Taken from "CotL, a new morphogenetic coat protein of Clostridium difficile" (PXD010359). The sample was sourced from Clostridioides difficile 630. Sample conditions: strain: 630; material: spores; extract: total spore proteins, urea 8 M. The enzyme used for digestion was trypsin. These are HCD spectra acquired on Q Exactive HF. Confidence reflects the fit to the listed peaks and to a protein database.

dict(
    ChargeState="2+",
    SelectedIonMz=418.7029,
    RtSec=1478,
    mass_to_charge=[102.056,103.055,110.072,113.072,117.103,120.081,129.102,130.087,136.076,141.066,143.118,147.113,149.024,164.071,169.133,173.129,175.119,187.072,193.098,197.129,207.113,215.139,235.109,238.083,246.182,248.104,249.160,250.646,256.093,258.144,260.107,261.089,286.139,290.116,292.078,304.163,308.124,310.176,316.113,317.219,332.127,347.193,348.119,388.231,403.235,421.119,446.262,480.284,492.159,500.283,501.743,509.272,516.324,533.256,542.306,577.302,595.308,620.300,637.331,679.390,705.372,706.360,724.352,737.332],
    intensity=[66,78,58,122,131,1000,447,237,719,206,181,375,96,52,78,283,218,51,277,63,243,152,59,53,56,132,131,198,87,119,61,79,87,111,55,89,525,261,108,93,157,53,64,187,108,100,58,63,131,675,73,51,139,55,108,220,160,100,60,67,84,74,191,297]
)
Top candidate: VC(cam)MEAVK, strong
PTMs: carbamidomethylation on C2
Monoisotopic mass: 835.3932 Da
Error: -2.3 ppm
Matched intensity: 18%
Backbone bonds with an ion: 6 of 6
Source protein: DUF4116 domain-containing protein (CD630_27510, Q183I8)
Measured neutral mass: 835.391 Da
Explained peaks: 147.113 (y1); 246.182 (y2); 317.219 (y3); 446.262 (y4); 577.302 (y5); 737.332 (y6); 260.107 (b2); 129.102 (y1-H2O); 130.087 (y1-NH3); 102.056 (immonium E)